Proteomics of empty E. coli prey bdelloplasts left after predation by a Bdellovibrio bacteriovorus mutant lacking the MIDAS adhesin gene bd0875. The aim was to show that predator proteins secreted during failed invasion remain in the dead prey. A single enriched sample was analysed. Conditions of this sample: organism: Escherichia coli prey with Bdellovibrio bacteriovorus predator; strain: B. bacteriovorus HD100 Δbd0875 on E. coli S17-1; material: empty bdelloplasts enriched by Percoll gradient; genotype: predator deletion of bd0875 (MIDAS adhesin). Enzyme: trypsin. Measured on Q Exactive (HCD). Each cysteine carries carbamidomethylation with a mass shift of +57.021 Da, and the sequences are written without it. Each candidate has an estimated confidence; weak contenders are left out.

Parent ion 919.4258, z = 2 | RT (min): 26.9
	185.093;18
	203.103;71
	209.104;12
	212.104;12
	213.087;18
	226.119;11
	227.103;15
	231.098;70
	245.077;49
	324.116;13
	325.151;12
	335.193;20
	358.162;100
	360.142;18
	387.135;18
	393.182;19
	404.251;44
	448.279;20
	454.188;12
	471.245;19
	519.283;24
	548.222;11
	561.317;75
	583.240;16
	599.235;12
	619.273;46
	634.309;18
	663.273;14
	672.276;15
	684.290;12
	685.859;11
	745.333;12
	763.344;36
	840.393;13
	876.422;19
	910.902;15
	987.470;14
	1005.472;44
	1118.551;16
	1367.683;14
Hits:
- TEETGTTIEIEDDGTVK	strong
Modified residues: none
Molecular formula: C75H124N18O35
Calculated monoisotopic mass: 1836.8476 Da
Cleavages seen: 9 of 16
Precursor neutral mass: 1836.837 Da
Interpreted peaks: y4 (404.251); y5 (519.283); y6 (634.309); y7 (763.344); y8 (876.422); y9 (1005.472); y10 (1118.551); b2 (231.098); b3 (360.142); y7-H2O (745.333); y9-H2O (987.470); b2-H2O (213.087); a2 (203.103); parent-NH3²⁺ (910.902); internal ED (245.077); internal IED (358.162)